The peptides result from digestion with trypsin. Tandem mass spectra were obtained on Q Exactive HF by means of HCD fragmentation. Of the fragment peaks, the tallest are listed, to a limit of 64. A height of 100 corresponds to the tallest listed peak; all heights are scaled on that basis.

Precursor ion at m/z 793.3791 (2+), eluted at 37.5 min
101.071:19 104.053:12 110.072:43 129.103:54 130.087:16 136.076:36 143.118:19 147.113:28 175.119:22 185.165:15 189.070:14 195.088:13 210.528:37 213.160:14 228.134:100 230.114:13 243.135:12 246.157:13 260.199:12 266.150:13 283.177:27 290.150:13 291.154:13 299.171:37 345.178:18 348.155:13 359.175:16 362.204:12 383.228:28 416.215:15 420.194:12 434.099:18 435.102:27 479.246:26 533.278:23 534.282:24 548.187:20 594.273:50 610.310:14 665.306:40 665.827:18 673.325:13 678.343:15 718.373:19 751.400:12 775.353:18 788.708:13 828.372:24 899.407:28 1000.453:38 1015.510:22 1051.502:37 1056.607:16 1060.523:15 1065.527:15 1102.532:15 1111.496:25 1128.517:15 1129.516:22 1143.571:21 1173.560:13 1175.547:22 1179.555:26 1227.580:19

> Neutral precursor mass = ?
The m/z less the proton mass (1.00728), all multiplied by 2, is 1584.744 Da.

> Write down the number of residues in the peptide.
The peptide has 16 residues.

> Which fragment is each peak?
y_1 +K = 147.113, y_5 = 479.246, y_6 +N(+0.98) = 594.273, y_7 +A = 665.306, y_8 +Y = 828.372, y_9 +A = 899.407, y_10 +T = 1000.453, y_11 +Q = 1128.517, y_12 +V = 1227.580, b_3 +GLG = 228.134, b_4 +M = 359.175, y_1-H2O = 129.103, y_1-NH3 = 130.087, y_11-NH3 = 1111.496, a_2 = 143.118, immonium Q = 101.071, immonium M = 104.053, immonium Y = 136.076

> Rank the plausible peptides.
GLGMVQTAYAN(+0.98)GSSTK
ID confidence: 0.99
Not ruled out: n/a

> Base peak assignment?
The peak at m/z 228.134 is b_3: the first 3 residues (GLG), charge 1+.

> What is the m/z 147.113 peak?
The ion observed at m/z 147.113 is y_1. It represents the last residue (K), charge 1+.

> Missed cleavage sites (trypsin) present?
No missed cleavages.